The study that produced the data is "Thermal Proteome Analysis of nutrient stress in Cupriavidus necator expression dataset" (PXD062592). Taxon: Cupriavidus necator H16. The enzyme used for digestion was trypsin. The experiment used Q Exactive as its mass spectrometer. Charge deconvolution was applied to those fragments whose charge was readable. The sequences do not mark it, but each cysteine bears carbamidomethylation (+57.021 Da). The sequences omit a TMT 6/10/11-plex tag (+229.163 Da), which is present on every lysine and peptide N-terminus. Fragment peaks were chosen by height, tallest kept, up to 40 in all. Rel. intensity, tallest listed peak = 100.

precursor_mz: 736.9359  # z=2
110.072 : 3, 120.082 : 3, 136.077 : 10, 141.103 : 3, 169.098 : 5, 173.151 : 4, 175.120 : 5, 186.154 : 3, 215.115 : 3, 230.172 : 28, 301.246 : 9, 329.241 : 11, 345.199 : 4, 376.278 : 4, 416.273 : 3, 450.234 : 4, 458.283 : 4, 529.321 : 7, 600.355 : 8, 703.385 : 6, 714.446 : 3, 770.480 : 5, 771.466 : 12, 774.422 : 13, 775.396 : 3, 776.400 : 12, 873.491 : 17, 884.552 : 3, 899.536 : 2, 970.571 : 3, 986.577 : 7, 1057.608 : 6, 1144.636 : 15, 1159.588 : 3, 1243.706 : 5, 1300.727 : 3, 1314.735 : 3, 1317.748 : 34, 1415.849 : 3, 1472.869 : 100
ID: VSSAEAVLAALRG 0.99
PTMs: only the fixed ones
Precursor mass error: +0.8 ppm
Bonds covered: 9 of 12
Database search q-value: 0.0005
Precursor neutral mass: 1471.857 Da
Peak annotations:
215.115,y2-NH3
230.172,whole tag
301.246,a1
329.241,b1
416.273,b2
703.385,b5
774.422,b6
873.491,b7
899.536,y9
970.571,y10
986.577,b8
1057.608,b9
1144.636,y12
1472.869,precursor